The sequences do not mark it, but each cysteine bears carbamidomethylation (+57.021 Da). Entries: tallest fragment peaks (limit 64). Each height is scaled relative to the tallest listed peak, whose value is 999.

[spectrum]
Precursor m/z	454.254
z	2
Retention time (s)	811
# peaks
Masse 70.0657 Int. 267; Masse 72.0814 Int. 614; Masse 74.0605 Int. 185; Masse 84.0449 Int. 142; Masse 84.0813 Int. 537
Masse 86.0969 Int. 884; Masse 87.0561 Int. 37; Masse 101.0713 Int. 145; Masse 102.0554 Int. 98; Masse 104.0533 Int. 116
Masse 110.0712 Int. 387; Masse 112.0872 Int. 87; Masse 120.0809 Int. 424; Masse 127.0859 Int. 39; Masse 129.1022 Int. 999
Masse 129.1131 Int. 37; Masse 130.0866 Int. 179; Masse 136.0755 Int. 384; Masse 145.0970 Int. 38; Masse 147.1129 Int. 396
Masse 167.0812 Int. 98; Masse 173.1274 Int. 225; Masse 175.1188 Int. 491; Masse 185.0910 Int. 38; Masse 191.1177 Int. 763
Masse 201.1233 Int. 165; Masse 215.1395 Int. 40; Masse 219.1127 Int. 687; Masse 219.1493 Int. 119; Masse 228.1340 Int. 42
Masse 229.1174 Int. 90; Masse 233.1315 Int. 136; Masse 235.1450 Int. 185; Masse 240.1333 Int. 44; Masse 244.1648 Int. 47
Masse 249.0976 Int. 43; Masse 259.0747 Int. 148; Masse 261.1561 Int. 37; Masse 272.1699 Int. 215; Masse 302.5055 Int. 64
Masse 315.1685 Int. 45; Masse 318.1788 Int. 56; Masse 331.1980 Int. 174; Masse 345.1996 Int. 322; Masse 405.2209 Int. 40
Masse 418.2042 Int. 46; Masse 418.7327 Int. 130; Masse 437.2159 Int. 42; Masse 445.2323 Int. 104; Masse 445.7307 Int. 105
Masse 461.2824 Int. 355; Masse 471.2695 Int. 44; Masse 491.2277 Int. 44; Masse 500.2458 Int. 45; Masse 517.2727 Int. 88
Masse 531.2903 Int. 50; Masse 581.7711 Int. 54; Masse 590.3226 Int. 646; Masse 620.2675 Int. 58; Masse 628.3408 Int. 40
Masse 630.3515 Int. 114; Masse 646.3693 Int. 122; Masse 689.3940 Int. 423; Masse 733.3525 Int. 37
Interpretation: AFVEASKR - 99%
Formula: C40H66N12O12
Share of listed intensity explained: 46%
Stretches of unproven order: A5-K7
Assignments: {"72.0814": "immonium V", "84.0449": "immonium E-H2O", "84.0813": "immonium K-NH3", "102.0554": "immonium E", "112.0872": "immonium R-NH3", "120.0809": "immonium F", "129.1131": "immonium R", "175.1188": "y(1)", "191.1177": "a(2)", "219.1127": "b(2)", "318.1788": "b(3)", "345.1996": "y(6)^2+", "418.7327": "y(7)^2+", "461.2824": "y(4)", "500.2458": "b(5)-H2O", "590.3226": "y(5)", "689.3940": "y(6)"}

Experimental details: Organism of origin: Nasonia vitripennis. The sample was digested using trypsin. MS used: Q Exactive HF.